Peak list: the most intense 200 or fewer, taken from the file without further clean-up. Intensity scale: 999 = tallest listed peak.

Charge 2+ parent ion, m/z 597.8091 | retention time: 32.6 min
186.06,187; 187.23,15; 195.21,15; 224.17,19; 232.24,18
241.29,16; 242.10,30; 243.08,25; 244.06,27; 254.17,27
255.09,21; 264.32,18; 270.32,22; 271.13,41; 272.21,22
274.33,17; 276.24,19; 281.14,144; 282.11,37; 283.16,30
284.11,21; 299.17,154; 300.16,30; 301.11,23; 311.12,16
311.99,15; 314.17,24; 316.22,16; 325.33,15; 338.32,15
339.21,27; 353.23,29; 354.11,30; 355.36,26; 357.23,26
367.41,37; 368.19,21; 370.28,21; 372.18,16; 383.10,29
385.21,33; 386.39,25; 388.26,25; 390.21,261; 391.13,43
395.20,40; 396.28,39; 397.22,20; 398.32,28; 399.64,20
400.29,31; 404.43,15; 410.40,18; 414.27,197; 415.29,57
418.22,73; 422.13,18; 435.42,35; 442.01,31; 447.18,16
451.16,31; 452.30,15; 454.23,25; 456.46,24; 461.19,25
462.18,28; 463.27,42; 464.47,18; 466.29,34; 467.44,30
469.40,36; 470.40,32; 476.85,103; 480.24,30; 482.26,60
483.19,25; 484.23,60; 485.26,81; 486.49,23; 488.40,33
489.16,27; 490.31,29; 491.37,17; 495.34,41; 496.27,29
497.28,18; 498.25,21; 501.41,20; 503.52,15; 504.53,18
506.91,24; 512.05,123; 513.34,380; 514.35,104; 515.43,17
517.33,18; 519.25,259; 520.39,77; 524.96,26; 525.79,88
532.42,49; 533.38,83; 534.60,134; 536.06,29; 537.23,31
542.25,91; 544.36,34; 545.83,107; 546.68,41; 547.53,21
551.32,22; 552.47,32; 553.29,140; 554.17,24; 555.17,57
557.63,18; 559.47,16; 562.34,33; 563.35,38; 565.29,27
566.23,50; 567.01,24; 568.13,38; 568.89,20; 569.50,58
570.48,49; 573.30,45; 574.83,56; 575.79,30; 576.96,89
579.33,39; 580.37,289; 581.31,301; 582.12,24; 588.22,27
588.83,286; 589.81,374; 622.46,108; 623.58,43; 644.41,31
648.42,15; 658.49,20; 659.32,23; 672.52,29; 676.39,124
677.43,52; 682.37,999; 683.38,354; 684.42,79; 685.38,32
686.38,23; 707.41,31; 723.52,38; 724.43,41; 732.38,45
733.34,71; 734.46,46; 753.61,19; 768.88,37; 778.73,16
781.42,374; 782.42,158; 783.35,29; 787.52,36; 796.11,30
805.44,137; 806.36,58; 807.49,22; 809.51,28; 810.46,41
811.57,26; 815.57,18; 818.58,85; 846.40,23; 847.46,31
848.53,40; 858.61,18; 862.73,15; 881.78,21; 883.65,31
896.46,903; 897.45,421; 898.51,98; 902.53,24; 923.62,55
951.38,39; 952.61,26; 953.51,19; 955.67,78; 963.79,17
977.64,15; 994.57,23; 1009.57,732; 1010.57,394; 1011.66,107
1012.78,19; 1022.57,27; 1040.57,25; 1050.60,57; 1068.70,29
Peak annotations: y4 = 390.21, y5 = 519.25, y6 = 682.37, y7 = 781.42, y8 = 896.46, y9 = 1009.57, b2 = 186.06, b3 = 299.17, b4 = 414.27, b5 = 513.34, b6 = 676.39, b7 = 805.44, b3-H2O = 281.14, b5-H2O = 495.34, b6-NH3 = 659.32, precursor-H2O++ = 588.83, y4 isotope = 391.13, b4 isotope = 415.29, b5 isotope = 514.35, y5 isotope = 520.39, b6 isotope = 677.43, y6 isotope = 683.38, y7 isotope = 782.42, b7 isotope = 806.36, y8 isotope = 897.45, y9 isotope = 1010.57
Candidate: GKIDVYEGTGR
Probability: 99%
Also possible: none close
Modifications: none
Chemical formula: C51H83N15O18
Calculated mass: 1193.6041 Da
Mass error: -0.3 ppm
Intensity explained: 50%
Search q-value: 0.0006
Organism: Thermaerobacillus caldiproteolyticus
Order taken from the database: G1-K2, G8-R11

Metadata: The material is from Thermaerobacillus caldiproteolyticus. Recorded for this sample: strain: 1A02591; material: culture supernatant (secretome); medium: casein medium (0.3% casein, 0.2% yeast extract, artificial seawater, pH 7.5); time: 12 h growth at 55°C; extract: TCA/acetone precipitated proteins, trypsin digest; genome: JAEILW000000000. The protease used was trypsin. Fragmentation by CID; spectra measured on LTQ Orbitrap Elite. The fragment scans are low resolution (about ±0.5 m/z).